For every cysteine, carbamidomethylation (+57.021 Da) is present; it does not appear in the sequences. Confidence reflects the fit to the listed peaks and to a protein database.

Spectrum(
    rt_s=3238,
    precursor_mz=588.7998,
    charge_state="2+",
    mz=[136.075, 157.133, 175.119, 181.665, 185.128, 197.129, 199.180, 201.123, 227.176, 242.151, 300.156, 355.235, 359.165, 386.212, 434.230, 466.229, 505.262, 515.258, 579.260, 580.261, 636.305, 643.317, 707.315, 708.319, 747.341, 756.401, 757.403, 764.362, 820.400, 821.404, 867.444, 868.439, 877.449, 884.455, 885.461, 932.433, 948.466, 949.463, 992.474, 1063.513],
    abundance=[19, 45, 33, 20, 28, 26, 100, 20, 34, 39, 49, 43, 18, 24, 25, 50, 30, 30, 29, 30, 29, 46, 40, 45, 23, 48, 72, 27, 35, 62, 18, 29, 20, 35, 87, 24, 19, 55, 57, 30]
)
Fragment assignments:
y8 992.474
b3 300.156
a2 157.133
y4 505.262
y9 1063.513
y5 636.305
b2 185.128
y6 764.362
y6-17 747.341
y7 877.449
Peptide call: LADLQMTQEK
Confidence: almost certain
Alternative assignments: nothing close
Modified residues: none | Elemental formula: C49H85N13O18S | Theoretical neutral mass: 1175.5856 Da | Bonds covered: 6 of 9 | Protein match: Probable acyl-CoA dehydrogenase FadE1 (fadE1, P96808) | Residues: 304-313 | Species: Mycobacterium tuberculosis | Measured neutral mass: 1175.585 Da | Stretches of unproven order: T7-K10

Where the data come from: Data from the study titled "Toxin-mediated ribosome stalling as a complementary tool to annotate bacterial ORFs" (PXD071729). organism=Mycobacterium tuberculosis H37Rv. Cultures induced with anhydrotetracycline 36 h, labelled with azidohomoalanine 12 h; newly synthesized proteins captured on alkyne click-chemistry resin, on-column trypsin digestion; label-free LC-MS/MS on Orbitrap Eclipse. The protease used was trypsin. Instrument | Orbitrap Eclipse.